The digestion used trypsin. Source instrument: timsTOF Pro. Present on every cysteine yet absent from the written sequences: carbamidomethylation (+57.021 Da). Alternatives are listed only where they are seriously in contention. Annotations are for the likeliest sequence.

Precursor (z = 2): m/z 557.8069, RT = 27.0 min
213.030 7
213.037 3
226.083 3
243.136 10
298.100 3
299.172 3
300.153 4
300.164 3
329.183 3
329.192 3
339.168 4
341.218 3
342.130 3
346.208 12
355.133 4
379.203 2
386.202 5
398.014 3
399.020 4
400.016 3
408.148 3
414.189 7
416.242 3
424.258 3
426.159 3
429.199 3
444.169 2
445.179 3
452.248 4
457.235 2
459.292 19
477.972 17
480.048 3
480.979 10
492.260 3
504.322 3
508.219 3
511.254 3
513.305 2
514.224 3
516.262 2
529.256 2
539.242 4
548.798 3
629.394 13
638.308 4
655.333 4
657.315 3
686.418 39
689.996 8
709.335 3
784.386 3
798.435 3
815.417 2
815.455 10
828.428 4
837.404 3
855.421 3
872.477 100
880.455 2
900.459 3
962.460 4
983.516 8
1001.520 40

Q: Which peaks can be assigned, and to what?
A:
ion	m/z
b(2)	243.136
b(3)	300.153
y(3)-NH3	329.183
int VLQ	341.218
y(3)	346.208
b(4)	429.199
y(4)	459.292
y(10)-H2O++	492.260
b(6)-H2O	539.242
precursor-H2O++	548.798
y(6)	629.394
b(7)-H2O	638.308
y(7)	686.418
y(8)-NH3	798.435
y(8)	815.455
y(9)	872.477
y(10)-H2O	983.516
y(10)	1001.520

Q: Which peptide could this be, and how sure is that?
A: IEGEGAVLQAK
ID confidence: 99%

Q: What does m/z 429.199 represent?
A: The ion b(4) accounts for m/z 429.199: the first 4 residues (IEGE), charge 1+.

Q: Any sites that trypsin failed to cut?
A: It has none.

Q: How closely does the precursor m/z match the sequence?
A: Error in ppm: -3.4 (calculated m/z 557.8088).

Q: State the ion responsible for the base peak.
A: The signal at m/z 872.477 corresponds to y(9), namely the last 9 residues (GEGAVLQAK), charge 1+.